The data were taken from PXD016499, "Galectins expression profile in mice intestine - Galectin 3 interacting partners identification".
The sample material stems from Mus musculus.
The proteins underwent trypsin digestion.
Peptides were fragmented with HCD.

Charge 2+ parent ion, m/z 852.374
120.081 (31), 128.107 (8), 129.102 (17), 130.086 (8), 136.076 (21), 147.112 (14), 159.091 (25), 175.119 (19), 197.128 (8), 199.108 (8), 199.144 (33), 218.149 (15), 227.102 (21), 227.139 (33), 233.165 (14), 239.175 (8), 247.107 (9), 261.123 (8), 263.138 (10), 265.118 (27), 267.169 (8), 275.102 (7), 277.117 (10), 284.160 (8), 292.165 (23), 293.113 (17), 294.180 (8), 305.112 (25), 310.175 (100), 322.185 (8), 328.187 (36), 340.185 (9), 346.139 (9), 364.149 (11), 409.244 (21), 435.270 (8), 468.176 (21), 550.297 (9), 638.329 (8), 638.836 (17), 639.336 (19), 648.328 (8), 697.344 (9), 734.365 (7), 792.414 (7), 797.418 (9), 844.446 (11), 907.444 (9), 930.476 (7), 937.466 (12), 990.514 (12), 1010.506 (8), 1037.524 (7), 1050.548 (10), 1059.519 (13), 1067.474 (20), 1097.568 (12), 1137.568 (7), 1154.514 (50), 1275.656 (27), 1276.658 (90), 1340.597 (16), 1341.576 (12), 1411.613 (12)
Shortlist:
1. EYAWSC(+57.02)DLEDIFR	secure
Modifications: carbamidomethylation on C6
Share of listed intensity explained: 28%
Backbone bonds with an ion: 10 of 12
Species: Mus musculus
Precursor neutral mass: 1702.733 Da
Annotated peaks:
| m/z | ion |
|---|---|
| 120.08 | imm. F |
| 136.08 | imm. Y |
| 159.09 | imm. W |
| 175.12 | y1 |
| 265.12 | a2 |
| 275.10 | b2-H2O |
| 293.11 | b2 |
| 322.19 | y2 |
| 346.14 | b3-H2O |
| 364.15 | b3 |
| 435.27 | y3 |
| 550.30 | y4 |
| 792.41 | y6 |
| 907.44 | y7 |
| 1067.47 | y8 |
| 1154.51 | y9 |
| 1340.60 | y10 |
| 1411.61 | y11 |